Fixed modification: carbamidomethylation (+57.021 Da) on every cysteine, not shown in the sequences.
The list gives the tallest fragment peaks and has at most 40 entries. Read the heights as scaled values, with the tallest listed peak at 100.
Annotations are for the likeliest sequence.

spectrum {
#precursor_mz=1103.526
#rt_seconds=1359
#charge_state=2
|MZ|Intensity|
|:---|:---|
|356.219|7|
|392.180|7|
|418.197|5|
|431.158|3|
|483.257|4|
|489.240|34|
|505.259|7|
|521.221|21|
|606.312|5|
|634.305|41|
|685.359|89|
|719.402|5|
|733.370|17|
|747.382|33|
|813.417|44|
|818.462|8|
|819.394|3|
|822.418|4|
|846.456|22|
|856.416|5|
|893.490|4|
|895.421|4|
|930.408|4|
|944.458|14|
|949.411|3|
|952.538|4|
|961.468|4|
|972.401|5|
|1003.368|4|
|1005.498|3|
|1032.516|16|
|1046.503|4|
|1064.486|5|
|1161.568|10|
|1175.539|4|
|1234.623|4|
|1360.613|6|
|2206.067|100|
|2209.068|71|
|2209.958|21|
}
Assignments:
* 356.219 = internal-LEI
* 392.180 = b3
* 418.197 = y3
* 489.240 = y4
* 505.259 = b4
* 521.221 = internal-DYLE
* 606.312 = a5
* 634.305 = b5
* 685.359 = y6
* 747.382 = b6
* 813.417 = y7
* 818.462 = a7
* 846.456 = b7
* 944.458 = y8
* 1032.516 = b9
* 1161.568 = b10
* 1360.613 = y12
* 2206.067 = parent
Best hit: IDYLEIVDAETMQPVAENR
Certainty: 90%
Matched intensity: 72%; Cleavages seen: 12 of 18; Protein match: Pantothenate synthetase (panC, B2UND0); Protein positions: 241-259; Precursor neutral mass: 2205.037 Da; Order not shown by the fragments: I1-Y3, D8-A9, P14-V15, E17-R19

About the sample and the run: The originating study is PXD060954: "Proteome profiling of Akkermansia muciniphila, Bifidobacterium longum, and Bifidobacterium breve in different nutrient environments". The analysed material came from Akkermansia muciniphila ATCC BAA-835. The sample: strain: ATCC BAA-835; treatment: monoculture; medium: BHI base medium; material: cell pellet; time: 24 h. The protein sample was treated with trypsin for digestion. MS/MS acquired on timsTOF Pro.